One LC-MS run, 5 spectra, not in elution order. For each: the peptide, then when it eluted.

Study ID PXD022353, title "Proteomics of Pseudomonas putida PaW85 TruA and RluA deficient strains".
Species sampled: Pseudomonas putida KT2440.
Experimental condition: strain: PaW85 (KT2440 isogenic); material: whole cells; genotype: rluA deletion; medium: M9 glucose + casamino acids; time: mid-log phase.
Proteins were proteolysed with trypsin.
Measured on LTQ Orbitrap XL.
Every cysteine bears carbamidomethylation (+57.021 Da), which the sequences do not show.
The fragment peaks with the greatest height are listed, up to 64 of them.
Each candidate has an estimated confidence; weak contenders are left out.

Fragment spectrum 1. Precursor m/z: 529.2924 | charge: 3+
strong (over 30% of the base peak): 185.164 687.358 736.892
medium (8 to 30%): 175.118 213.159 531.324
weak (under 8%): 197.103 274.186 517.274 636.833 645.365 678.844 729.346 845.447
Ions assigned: 175.118 y1 +R | 274.186 y2 +V | 517.274 y4 +NE | 645.365 y5 +K | 636.833 y11++ | 687.358 y12++ +T | 736.892 y13++ +V | 213.159 b2 +LV | 678.844 y12-NH3++ | 185.164 a2
Peptide candidates:
1. LVTVREGADKNEVR: 99%
tR = 43.0 min

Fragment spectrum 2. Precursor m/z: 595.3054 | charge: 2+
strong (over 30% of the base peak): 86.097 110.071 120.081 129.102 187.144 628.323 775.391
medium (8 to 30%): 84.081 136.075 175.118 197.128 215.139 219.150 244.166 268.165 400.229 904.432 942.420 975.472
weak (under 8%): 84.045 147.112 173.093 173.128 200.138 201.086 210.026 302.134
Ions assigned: 175.118 y1 +R | 400.229 y3 +PQ | 628.323 y5 +PM | 775.391 y6 +F | 904.432 y7 +E | 975.472 y8 +A | 215.139 b2 +LT | 197.128 b2-H2O | 268.165 b3-H2O | 187.144 a2 | 173.093 internal TA | 201.086 internal AE | 302.134 internal TAE | 84.045 imm(E-H2O) | 86.097 imm(L/I) | 120.081 imm(F)
Peptide candidates:
1. LTAEFPMPQR: 99%
tR = 128.2 min

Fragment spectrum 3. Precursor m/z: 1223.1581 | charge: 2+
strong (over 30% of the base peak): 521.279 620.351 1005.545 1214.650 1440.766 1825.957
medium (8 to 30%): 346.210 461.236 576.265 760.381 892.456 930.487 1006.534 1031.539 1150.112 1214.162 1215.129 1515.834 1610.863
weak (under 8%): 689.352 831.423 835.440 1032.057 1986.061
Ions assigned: 346.210 y3 +AQK | 461.236 y4 +D | 576.265 y5 +D | 689.352 y6 +L | 760.381 y7 +A | 831.423 y8 +A | 930.487 y9 +V | 1440.766 y14 | 1610.863 y16 +GL | 1825.957 y18 +SQ | 1031.539 y20++ +HV | 521.279 b5 | 620.351 b6 +V | 835.440 b8 +SQ | 892.456 b9 +G | 1005.545 b10 +L | 1515.834 b15 | 1150.112 b23++ | 1214.162 precursor-H2O++ | 1214.650 precursor-NH3++
Peptide candidates:
1. LAQAHVSQGLPGKLDVAALDDAQK: 99%
tR = 133.8 min

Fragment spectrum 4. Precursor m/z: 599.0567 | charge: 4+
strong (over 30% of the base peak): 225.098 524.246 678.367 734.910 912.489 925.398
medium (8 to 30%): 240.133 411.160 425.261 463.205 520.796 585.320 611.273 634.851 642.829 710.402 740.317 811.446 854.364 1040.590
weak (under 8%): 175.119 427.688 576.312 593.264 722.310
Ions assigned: 175.119 y1 +R | 425.261 y3 +HL | 710.402 y6 +GEV | 811.446 y7 +T | 912.489 y8 +T | 1040.590 y9 +K | 520.796 y9++ | 585.320 y10++ +E | 634.851 y11++ +V | 678.367 y12++ +S | 734.910 y13++ +L | 225.098 b2 +SH | 411.160 b4 +DA | 524.246 b5 +L | 611.273 b6 +S | 740.317 b7 +E | 854.364 b8 +N | 427.688 b8++ | 925.398 b9 +A | 463.205 b9++ | 576.312 y10-H2O++ | 593.264 b6-H2O | 722.310 b7-H2O
Peptide candidates:
1. SHDALSENALSVEKTTGEVHLR: 99%
tR = 119.9 min

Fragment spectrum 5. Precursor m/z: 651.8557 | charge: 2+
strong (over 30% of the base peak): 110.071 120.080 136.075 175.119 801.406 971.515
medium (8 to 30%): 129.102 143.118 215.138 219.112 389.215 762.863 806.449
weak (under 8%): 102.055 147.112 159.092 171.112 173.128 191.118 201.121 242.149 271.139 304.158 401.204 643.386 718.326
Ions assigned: 175.119 y1 +R | 304.158 y2 +E | 801.406 y7 | 401.204 y7++ | 971.515 y9 +GL | 219.112 b2 +FA | 389.215 b4 +IG | 191.118 a2 | 143.118 internal IG-CO | 171.112 internal IG | 242.149 internal AIG | 102.055 imm(E) | 120.080 imm(F)
Peptide candidates:
1. FAIGLPSELAER: 99%
tR = 176.2 min